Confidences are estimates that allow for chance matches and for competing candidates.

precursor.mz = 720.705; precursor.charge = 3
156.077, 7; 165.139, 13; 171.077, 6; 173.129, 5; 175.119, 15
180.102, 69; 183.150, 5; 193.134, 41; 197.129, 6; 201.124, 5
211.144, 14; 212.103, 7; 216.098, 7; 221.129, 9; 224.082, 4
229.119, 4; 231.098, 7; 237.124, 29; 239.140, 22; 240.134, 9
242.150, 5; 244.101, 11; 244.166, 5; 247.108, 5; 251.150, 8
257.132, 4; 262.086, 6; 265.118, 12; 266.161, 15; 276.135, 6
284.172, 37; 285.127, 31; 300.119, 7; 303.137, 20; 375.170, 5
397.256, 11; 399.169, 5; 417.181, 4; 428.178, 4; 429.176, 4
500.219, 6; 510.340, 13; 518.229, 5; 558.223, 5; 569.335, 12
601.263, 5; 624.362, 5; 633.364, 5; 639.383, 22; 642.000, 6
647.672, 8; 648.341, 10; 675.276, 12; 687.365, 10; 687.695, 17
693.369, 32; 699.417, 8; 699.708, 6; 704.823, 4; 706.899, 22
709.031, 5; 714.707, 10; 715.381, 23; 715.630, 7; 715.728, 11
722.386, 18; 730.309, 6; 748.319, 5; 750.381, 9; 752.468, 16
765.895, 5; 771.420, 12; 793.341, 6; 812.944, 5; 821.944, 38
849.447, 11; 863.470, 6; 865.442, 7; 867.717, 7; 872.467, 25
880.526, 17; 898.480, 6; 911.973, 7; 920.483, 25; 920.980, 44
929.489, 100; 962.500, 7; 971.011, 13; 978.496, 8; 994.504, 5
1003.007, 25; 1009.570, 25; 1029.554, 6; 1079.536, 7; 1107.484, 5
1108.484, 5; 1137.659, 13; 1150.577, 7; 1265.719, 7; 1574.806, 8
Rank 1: [Acetyl]-LM[Oxidation]NTTEFQKEQIELLHK
Assignment confidence: 0.80
Competing matches: n/a
Precursor neutral mass: 2159.093 Da
Peaks accounted for: 284.172 is y2+, 397.256 is y3+, 510.340 is y4+, 639.383 is y5+, 752.468 is y6+, 880.526 is y7+, 1009.570 is y8+, 1137.659 is y9+, 569.335 is y9++, 1265.719 is y10+, 633.364 is y10++, 706.899 is y11++, 771.420 is y12++, 821.944 is y13++, 872.467 is y14++, 929.489 is y15++, 1003.007 is y16++, 303.137 is b2+, 417.181 is b3+, 518.229 is b4+, 748.319 is b6+, 704.823 is b11++, 266.161 is y2-H2O+, 624.362 is y10-H2O++, 812.944 is y13-H2O++, 863.470 is y14-H2O++, 920.483 is y15-H2O++, 920.980 is y15-NH3++, 971.011 is y16-CH4SO++, 239.140 is b2-CH4SO+, 285.127 is b2-H2O+, 399.169 is b3-H2O+, 500.219 is b4-H2O+, 601.263 is b5-H2O+, 730.309 is b6-H2O+, 714.707 is precursor-H2O+++, 216.098 is int. NT, 231.098 is int. TE, 242.150 is int. QI, 251.150 is int. LH, 262.086 is int. M[Oxidation]N, 276.135 is int. FQ

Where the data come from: The sample originates from Drosophila melanogaster. Sample details: strain: S2R+; material: cells; genotype: control knockdown (lacZ dsRNA). enzyme=trypsin. Precursors were fragmented using HCD; instrument: Q Exactive Plus.